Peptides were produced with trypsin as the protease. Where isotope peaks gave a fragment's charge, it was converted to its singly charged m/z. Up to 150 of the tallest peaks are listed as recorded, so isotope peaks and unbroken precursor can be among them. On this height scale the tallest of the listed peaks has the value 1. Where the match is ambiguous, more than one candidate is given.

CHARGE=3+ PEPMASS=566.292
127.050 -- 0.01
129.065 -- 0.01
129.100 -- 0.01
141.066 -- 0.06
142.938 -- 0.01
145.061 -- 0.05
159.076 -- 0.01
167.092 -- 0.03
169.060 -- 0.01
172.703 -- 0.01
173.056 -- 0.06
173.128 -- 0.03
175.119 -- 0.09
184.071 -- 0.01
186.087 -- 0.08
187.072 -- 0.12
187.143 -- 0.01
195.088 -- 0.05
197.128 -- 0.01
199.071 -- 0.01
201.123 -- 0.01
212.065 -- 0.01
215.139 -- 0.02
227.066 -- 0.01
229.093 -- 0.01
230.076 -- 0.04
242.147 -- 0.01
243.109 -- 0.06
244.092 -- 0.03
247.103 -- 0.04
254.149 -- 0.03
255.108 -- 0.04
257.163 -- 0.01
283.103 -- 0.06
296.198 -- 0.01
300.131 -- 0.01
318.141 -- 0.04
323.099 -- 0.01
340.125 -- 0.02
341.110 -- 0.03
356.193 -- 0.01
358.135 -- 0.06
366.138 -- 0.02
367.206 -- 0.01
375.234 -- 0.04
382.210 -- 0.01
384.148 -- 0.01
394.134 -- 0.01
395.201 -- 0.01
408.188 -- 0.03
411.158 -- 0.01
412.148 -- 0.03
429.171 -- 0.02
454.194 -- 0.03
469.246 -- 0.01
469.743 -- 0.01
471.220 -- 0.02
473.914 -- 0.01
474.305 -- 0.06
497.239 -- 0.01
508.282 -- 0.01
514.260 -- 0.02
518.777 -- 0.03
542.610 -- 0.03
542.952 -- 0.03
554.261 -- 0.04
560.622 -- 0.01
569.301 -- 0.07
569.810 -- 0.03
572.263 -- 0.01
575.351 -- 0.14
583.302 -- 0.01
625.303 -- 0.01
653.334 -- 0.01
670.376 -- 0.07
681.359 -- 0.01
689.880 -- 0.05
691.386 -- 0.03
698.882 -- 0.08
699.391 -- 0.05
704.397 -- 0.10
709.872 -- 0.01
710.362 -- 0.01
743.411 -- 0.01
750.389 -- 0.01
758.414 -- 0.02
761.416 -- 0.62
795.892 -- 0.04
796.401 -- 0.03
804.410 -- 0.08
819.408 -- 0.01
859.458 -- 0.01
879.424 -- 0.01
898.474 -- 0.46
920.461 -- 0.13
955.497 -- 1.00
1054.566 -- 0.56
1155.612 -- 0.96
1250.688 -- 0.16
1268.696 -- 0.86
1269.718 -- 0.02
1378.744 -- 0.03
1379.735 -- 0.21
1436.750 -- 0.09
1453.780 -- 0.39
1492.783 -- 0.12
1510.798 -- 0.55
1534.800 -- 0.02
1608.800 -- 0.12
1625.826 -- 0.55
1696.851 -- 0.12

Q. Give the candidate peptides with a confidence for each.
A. AN[+0.9840]GGQLTVGHGETVTVR, 0.95

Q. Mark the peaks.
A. 175.119 -> y1 | 375.234 -> y3 | 474.305 -> y4 | 575.351 -> y5 | 704.397 -> y6 | 761.416 -> y7 | 898.474 -> y8 | 955.497 -> y9 | 1054.566 -> y10 | 1155.612 -> y11 | 1268.696 -> y12 | 698.882 -> y13^2 | 1453.780 -> y14 | 1510.798 -> y15 | 1625.826 -> y16 | 542.610 -> y16^3 | 187.072 -> b2 | 244.092 -> b3 | 429.171 -> b5 | 497.239 -> b11^2 | 257.163 -> y2-NH3 | 743.411 -> y7-H2O | 469.246 -> y9-H2O^2 | 469.743 -> y9-NH3^2 | 518.777 -> y10-H2O^2 | 569.301 -> y11-H2O^2 | 1250.688 -> y12-H2O | 1378.744 -> y13-H2O | 1379.735 -> y13-NH3 | 689.880 -> y13-H2O^2 | 1436.750 -> y14-NH3 | 1492.783 -> y15-H2O | 1608.800 -> y16-NH3 | 804.410 -> y16-H2O^2 | 169.060 -> b2-H2O | 227.066 -> b3-NH3 | 283.103 -> b4-H2O | 411.158 -> b5-H2O | 412.148 -> b5-NH3 | 159.076 -> a2 | 560.622 -> p-NH3^3 | 145.061 -> internal N[+0.9840]G-CO | 167.092 -> internal GH-CO | 173.056 -> internal N[+0.9840]G | 173.128 -> internal TV-CO | 186.087 -> internal GQ | 187.143 -> internal LT-CO | 195.088 -> internal GH | 197.128 -> internal LT-H2O | 201.123 -> internal TV | 215.139 -> internal LT | 230.076 -> internal N[+0.9840]GG | 243.109 -> internal GGQ | 356.193 -> internal GGQL | 358.135 -> internal N[+0.9840]GGQ